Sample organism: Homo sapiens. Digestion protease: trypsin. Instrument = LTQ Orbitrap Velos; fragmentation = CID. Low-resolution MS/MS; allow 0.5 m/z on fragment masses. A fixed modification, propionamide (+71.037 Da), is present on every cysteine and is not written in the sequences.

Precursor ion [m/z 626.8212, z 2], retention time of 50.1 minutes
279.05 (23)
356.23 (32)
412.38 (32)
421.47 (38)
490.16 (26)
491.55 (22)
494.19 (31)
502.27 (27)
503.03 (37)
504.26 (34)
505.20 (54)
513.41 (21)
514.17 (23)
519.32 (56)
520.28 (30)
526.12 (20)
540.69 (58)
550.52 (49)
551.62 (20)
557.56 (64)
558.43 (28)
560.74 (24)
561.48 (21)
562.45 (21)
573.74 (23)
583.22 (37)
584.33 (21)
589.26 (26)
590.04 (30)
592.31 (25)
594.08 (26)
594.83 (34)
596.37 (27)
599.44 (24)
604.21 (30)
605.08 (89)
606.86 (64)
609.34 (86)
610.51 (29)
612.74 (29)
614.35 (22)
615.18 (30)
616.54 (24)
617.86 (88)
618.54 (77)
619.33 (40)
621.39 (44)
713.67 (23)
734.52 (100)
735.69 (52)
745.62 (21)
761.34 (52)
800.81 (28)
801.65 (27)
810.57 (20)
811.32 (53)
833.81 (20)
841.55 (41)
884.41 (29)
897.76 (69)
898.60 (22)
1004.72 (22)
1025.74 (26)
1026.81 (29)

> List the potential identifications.
INQYIAEM[Oxidation]VR
Probability correct: 99%

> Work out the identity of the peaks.
356.23 [b3]; 421.47 [y3]; 502.27 [b4-NH3]; 513.41 [y8^2]; 519.32 [b4]; 550.52 [y4]; 551.62 [y4 M+1]; 614.35 [b5-H2O]; 617.86 [prec-H2O^2]; 621.39 [y5]; 734.52 [y6]; 735.69 [y6 M+1]; 897.76 [y7]; 898.60 [y7 M+1]; 1025.74 [y8]